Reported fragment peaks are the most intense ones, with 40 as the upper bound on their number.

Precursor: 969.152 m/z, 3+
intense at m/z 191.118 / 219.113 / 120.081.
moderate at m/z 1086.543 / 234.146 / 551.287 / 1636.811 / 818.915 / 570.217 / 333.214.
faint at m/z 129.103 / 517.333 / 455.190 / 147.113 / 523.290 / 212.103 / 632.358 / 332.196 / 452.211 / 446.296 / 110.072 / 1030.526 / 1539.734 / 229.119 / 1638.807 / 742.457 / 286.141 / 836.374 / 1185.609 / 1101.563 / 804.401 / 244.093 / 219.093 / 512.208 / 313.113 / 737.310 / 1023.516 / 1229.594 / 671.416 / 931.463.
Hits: {"AFLDGSGAAALASHPPQEVPNAGDDALVSK": "fairly confident"}
Elemental formula: C126H197N35O44
Theoretical neutral mass: 2904.4254 Da
Explained intensity: 84%
Bond coverage: 12 of 29
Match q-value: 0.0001
Protein: Imidazole glycerol phosphate synthase hisHF (his-6, Q1K5X9)
Organism: Neurospora crassa
Fragment annotation: 147.11 y1 | 234.15 y2 | 333.21 y3 | 446.30 y4 | 517.33 y5 | 632.36 y6 | 804.40 y8 | 1086.54 y11 | 1185.61 y12 | 1636.81 y16 | 818.92 y16^2+ | 219.11 b2 | 332.20 b3 | 129.10 y1-18 | 191.12 a2 | 212.10 internal-PN | 229.12 internal-LD | 244.09 internal-AGD | 286.14 internal-LDG | 452.21 internal-PPQE | 455.19 internal-PNAGD | 570.22 internal-PNAGDD | 110.07 imm. H | 120.08 imm. F

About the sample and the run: Sample organism: Neurospora crassa. Sample details: strain: FGSC 2489; genotype: wild type; medium: Vogel's salts, pre-grown on 2% sucrose; treatment: D-xylose; dose: 2 mM; time: 2 minute. The digestion used trypsin. The peptides were measured on Q Exactive.